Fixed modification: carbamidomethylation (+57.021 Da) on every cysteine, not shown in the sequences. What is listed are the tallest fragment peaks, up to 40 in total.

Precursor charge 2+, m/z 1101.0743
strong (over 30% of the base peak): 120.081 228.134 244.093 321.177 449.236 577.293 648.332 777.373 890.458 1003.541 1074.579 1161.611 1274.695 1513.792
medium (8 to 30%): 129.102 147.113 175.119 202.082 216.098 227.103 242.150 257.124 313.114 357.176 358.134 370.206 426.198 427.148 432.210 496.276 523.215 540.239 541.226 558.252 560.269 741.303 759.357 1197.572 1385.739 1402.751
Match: INENSLQQLSALIEAQQSSK, 99%
Intensity explained: 85%
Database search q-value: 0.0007
Taxon: Spodoptera frugiperda
Residues whose order the peaks leave open: I1-N2, N4-S5, L6-Q7
Fragment ions:
129.102 y1-H2O
147.113 y1
202.082 internal-NS
216.098 internal-QS
228.134 b2
242.150 internal-LQ
244.093 internal-NE
257.124 internal-QQ
321.177 y3
357.176 b3
358.134 internal-NEN
370.206 internal-LQQ
432.210 y4-NH3
449.236 y4
540.239 b5-H2O
541.226 b5-NH3
558.252 b5
560.269 y5-NH3
577.293 y5
648.332 y6
759.357 y7-H2O
777.373 y7
890.458 y8
1003.541 y9
1074.579 y10
1161.611 y11
1274.695 y12
1385.739 y13-NH3
1402.751 y13
1513.792 y14-NH3

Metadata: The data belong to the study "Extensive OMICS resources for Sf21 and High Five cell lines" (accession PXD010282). Species listed for the study: Spodoptera frugiperda and Trichoplusia ni. Sample conditions: strain: Sf21; material: cells; extract: tryptic peptides, high pH reversed-phase prefractionated; method: MaxQuant Andromeda peak list, HCD FTMS. Proteolytic enzyme: trypsin. The software merged each recognised isotope cluster into one peak at charge 1.